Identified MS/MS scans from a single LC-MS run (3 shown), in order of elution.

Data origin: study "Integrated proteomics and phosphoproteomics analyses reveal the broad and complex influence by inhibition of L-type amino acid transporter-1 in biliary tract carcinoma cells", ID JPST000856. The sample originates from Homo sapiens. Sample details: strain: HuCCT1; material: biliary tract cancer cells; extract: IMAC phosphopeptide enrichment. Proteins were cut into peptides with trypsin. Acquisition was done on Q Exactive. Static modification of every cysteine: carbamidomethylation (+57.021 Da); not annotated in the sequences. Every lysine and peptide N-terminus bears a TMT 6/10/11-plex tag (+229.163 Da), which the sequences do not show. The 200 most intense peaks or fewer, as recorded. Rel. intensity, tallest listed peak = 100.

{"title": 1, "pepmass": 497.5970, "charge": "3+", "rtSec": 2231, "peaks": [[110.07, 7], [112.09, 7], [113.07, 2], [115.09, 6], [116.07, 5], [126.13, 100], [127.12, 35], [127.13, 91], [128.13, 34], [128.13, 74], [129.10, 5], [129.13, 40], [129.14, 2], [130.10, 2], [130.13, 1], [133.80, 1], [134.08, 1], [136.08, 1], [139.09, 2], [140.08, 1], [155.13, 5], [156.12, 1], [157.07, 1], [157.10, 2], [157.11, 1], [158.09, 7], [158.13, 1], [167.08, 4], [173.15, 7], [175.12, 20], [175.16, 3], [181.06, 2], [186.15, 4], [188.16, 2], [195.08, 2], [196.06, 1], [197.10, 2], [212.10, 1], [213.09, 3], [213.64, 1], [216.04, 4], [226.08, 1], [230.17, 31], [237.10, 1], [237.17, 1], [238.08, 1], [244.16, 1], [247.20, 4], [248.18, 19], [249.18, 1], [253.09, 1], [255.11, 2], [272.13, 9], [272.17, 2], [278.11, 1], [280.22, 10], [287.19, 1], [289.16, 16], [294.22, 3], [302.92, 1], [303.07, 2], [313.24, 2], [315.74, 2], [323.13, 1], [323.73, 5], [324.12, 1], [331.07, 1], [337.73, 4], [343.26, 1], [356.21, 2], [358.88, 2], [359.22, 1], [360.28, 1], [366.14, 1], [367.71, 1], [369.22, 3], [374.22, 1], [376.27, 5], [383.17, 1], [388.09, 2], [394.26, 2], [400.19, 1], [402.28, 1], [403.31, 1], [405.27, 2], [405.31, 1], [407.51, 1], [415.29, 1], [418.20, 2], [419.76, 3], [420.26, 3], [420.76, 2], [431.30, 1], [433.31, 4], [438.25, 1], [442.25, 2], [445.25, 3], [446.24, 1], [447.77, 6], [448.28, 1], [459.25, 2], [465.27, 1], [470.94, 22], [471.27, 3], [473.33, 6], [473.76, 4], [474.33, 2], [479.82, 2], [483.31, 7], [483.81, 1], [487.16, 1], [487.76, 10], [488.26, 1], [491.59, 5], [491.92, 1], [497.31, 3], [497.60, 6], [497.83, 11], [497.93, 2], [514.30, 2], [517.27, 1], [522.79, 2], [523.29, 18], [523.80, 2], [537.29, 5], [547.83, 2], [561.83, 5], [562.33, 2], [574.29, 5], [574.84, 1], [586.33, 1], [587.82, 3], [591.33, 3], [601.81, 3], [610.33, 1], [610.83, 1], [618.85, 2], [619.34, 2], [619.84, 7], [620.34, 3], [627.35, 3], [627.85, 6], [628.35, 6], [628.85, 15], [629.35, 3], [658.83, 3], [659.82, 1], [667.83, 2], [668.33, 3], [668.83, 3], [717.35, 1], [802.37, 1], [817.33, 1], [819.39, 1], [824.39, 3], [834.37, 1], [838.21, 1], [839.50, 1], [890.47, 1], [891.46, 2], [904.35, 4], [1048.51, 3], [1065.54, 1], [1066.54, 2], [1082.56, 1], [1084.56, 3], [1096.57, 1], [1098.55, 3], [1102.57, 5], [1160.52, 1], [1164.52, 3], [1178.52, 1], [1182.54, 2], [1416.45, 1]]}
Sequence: KSY(+79.97)GVENR (0.99)
Fragment assignments: 112.09 imm(R-NH3) | 126.13 reporter | 127.12 reporter | 127.13 reporter | 128.13 reporter | 128.13 reporter | 129.13 reporter | 129.14 reporter | 130.13 reporter | 136.08 imm(Y) | 157.11 y1-H2O | 158.09 y1-NH3 | 175.12 y1 | 216.04 imm(Y(ph)) | 230.17 tag ion | 272.13 y2-NH3 | 289.16 y2 | 294.22 b1(2+) | 337.73 b2(2+) | 388.09 internal-SY(+79.97)G | 400.19 y3-H2O | 418.20 y3 | 459.25 b3(2+) | 487.16 internal-SY(+79.97)GV | 487.76 b4(2+) | 488.26 b4(2+) iso1 | 491.59 p-H2O(3+) | 497.60 p(3+) | 497.93 p(3+) iso1 | 517.27 y4 | 537.29 b5(2+) | 574.29 y5 | 601.81 b6(2+) | 817.33 y6 | 904.35 y7

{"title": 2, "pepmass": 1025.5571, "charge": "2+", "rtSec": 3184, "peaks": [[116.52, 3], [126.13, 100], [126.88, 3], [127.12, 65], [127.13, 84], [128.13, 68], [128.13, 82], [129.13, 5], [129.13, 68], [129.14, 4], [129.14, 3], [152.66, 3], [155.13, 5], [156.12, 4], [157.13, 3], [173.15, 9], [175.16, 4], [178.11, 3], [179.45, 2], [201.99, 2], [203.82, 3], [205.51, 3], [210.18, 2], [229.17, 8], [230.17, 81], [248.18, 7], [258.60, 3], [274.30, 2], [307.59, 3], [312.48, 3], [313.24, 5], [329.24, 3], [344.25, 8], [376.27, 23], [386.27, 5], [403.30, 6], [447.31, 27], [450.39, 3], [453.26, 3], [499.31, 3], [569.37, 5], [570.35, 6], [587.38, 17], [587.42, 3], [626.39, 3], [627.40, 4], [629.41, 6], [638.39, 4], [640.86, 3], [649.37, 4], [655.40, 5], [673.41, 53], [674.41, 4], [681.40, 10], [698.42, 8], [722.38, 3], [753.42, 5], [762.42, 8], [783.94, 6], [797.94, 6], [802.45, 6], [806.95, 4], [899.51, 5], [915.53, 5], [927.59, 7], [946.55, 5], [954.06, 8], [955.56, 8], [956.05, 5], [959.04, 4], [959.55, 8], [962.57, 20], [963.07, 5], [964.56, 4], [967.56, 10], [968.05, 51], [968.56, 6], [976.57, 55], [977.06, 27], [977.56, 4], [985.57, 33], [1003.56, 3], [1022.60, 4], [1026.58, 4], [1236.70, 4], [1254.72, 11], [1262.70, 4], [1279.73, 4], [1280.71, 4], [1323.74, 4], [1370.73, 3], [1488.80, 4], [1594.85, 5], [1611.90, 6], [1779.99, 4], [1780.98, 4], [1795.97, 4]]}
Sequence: RSRS(+79.97)PLELEPEAK (0.99)
Fragment assignments: 126.13 reporter | 127.12 reporter | 127.13 reporter | 128.13 reporter | 128.13 reporter | 129.13 reporter | 129.13 reporter | 129.14 reporter | 129.14 reporter | 230.17 tag ion | 376.27 y1 | 386.27 b1 | 447.31 y2 | 629.41 b3 | 655.40 y4-H2O | 673.41 y4 | 674.41 y4 iso1 | 698.42 b4-H3PO4 | 753.42 b11-H3PO4(2+) | 783.94 y12-H3PO4(2+) | 802.45 y5 | 915.53 y6 | 976.57 p-H3PO4(2+) | 977.06 p-H3PO4(2+) iso1 | 977.56 p-H3PO4(2+) iso2 | 1236.70 y9-H2O | 1254.72 y9 | 1279.73 b9-H3PO4 | 1323.74 y10-H3PO4

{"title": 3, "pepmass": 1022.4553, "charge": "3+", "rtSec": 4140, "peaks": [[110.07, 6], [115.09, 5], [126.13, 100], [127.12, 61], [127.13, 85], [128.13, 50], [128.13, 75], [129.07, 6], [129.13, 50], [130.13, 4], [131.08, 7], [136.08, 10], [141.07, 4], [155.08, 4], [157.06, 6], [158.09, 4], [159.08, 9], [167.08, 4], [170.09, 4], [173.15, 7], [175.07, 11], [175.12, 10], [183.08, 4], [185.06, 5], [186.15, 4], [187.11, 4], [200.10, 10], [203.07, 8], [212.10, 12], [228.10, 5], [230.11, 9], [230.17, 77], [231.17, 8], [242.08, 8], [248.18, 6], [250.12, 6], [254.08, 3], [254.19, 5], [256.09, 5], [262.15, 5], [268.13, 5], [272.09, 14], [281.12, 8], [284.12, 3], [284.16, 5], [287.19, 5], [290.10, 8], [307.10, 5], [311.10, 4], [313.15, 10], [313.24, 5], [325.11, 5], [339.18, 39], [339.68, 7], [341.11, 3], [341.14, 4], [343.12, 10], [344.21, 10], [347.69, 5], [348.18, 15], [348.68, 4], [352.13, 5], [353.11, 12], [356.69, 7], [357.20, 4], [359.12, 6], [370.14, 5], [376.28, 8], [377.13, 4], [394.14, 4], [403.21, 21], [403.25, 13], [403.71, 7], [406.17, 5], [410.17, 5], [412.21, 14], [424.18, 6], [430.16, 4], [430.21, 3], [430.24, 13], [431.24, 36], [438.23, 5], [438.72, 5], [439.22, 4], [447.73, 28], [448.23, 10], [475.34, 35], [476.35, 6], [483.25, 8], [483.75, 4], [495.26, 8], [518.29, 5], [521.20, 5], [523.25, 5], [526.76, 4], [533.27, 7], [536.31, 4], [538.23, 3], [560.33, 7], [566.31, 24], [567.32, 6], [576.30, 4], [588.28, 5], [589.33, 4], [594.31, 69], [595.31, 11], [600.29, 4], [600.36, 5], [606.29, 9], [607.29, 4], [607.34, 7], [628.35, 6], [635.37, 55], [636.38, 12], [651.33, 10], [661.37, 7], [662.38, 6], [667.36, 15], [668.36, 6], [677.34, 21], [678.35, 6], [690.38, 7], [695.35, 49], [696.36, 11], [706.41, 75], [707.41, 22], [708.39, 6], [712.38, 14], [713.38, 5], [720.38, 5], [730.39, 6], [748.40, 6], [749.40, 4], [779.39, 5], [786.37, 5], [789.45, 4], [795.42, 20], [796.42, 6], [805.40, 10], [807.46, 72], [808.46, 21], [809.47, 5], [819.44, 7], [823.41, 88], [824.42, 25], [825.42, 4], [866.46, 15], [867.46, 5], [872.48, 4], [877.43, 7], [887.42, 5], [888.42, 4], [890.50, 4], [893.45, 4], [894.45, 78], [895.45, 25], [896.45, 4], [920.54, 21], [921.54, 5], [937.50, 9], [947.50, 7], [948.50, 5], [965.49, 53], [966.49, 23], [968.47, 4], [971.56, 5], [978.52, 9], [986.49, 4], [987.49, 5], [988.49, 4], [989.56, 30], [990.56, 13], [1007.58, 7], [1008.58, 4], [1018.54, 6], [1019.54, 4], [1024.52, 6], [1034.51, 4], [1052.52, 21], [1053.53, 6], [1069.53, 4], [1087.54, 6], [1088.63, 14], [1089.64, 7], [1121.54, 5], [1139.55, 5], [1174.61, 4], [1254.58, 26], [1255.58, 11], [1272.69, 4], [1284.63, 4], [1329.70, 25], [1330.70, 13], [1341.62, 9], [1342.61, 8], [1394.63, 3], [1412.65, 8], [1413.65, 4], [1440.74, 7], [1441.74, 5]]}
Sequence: GGSYTQAASSDSAQGS(+79.97)DVS(+79.97)LTACKV (0.98)
Fragment assignments: 126.13 reporter | 127.12 reporter | 127.13 reporter | 128.13 reporter | 128.13 reporter | 129.13 reporter | 130.13 reporter | 131.08 internal-AS-CO | 136.08 imm(Y) | 141.07 internal-AS-H2O | 157.06 internal-SS-H2O | 159.08 internal-AS | 175.07 internal-SS | 185.06 internal-SD-H2O | 200.10 internal-QA | 203.07 internal-SD | 212.10 internal-TQ-H2O | 230.11 internal-TQ | 230.17 tag ion | 231.17 tag ion iso1 | 272.09 internal-SSD-H2O | 287.19 b1 | 290.10 internal-SSD | 344.21 b2 | 377.13 internal-SSDS | 403.25 a3 | 431.24 b3 | 475.34 y2 | 476.35 y2 iso1 | 518.29 internal-CK | 566.31 a4 | 567.32 a4 iso1 | 576.30 b4-H2O | 589.33 internal-ACK | 594.31 b4 | 595.31 b4 iso1 | 635.37 y3 | 636.38 y3 iso1 | 651.33 y9(2+) | 667.36 a5 | 668.36 a5 iso1 | 677.34 b5-H2O | 678.35 b5-H2O iso1 | 690.38 internal-TACK | 695.35 b5 | 696.36 b5 iso1 | 706.41 y4 | 707.41 y4 iso1 | 789.45 y5-H2O | 795.42 a6 | 796.42 a6 iso1 | 805.40 b6-H2O | 807.46 y5 | 808.46 y5 iso1 | 809.47 y5 iso2 | 823.41 b6 | 824.42 b6 iso1 | 825.42 b6 iso2 | 866.46 a7 | 867.46 a7 iso1 | 877.43 b7-NH3 | 894.45 b7 | 895.45 b7 iso1 | 896.45 b7 iso2 | 920.54 y6 | 921.54 y6 iso1 | 937.50 a8 | 965.49 b8 | 966.49 b8 iso1 | 989.56 y7-H3PO4 | 990.56 y7-H3PO4 iso1 | 1024.52 a9 | 1034.51 b9-H2O | 1052.52 b9 | 1053.53 b9 iso1 | 1069.53 y7-H2O | 1087.54 y7 | 1088.63 y8-H3PO4 | 1089.64 y8-H3PO4 iso1 | 1121.54 b10-H2O | 1139.55 b10 | 1254.58 b11 | 1255.58 b11 iso1 | 1341.62 b12 | 1342.61 b12 iso1 | 1394.63 b13-H2O | 1412.65 b13 | 1413.65 b13 iso1